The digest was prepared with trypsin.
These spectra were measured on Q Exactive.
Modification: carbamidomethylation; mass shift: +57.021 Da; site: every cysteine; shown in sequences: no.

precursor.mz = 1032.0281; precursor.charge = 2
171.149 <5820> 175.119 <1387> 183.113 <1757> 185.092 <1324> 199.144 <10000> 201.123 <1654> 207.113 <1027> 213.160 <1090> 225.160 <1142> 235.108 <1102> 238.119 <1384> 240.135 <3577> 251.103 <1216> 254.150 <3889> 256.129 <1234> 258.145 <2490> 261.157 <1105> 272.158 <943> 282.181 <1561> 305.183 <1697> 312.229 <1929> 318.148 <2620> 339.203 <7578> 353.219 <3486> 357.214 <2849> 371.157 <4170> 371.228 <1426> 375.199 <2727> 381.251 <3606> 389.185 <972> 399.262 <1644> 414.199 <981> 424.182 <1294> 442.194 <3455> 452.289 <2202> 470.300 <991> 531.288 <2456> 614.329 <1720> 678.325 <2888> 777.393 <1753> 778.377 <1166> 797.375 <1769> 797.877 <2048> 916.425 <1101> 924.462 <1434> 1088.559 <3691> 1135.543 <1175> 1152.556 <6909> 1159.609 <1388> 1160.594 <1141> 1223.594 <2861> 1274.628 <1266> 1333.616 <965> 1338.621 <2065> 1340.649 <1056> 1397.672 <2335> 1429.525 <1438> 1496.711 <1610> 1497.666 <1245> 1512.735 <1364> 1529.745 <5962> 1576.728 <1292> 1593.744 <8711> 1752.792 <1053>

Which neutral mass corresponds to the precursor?
Using (m/z − 1.00728) × 2, the mass is 2062.042 Da.

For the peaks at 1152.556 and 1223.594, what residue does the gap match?
Between the peaks lies a gap of 71.038, matching alanine (A), for which the residue mass is 71.037.

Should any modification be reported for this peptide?
Yes, list oxidation on M15.

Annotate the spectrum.
- y2 +NK, 261.157
- y3 +N, 375.199
- y5 +GV, 531.288
- y6 +M[+15.9949], 678.325
- y7 +V, 777.393
- y8 +F, 924.462
- y10 +PM, 1152.556
- y11 +A, 1223.594
- y12 +D, 1338.621
- y15 +PSA, 1593.744
- y15²⁺, 797.375
- b2 +VV, 199.144
- b3 +I, 312.229
- b4 +S, 399.262
- b5 +A, 470.300
- y6-CH4SO, 614.329
- y10-CH4SO, 1088.559
- y12-CH4SO, 1274.628
- y15-CH4SO, 1529.745
- y15-NH3, 1576.728
- b4-H2O, 381.251
- b5-H2O, 452.289
- a2, 171.149
- internal-IS-H2O, 183.113
- internal-PS, 185.092
- internal-IS, 201.123
- internal-VI, 213.160
- internal-SAP-H2O, 238.119
- internal-SAP, 256.129
- internal-PSAD, 371.157
- internal-VISA, 371.228
- internal-PSADA, 442.194
- y15²⁺ isotope, 797.877

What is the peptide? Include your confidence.
VVISAPSADAPMFVM[+15.9949]GVNNK (0.99)

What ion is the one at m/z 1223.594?
That's y11 at m/z 1223.594, in other words the last 11 residues (APMFVMGVNNK), charge 1+.